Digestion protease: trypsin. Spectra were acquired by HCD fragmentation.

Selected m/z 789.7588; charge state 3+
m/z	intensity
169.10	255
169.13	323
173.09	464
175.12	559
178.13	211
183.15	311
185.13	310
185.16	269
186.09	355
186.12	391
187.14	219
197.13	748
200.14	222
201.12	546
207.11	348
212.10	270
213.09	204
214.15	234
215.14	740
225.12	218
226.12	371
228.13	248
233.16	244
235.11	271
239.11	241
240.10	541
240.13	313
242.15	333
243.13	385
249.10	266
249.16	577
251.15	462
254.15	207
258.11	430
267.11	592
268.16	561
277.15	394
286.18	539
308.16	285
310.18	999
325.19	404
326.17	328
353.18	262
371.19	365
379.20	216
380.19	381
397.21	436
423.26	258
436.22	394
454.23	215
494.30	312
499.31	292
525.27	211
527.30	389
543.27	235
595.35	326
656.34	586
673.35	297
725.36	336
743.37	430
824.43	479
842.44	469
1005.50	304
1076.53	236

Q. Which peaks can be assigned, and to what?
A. 310.18 = y2 +YK | 423.26 = y3 +L | 494.30 = y4 +A | 595.35 = y5 +T | 277.15 = b2 +LY | 527.30 = b4 +LH | 656.34 = b5 +E | 743.37 = b6 +S | 842.44 = b7 +V | 1005.50 = b8 +Y | 1076.53 = b9 +A | 725.36 = b6-H2O | 824.43 = b7-H2O | 249.16 = a2 | 268.16 = internal LTA-H2O | 286.18 = internal LTA | 353.18 = internal LEQ-H2O | 371.19 = internal LEQ | 380.19 = internal LHE

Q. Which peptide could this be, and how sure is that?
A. LYLHESVYANVLEQLTALYK
P(correct): 99%

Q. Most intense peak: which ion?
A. The m/z 310.18 peak is y2, meaning the last 2 residues (YK), charge 1+.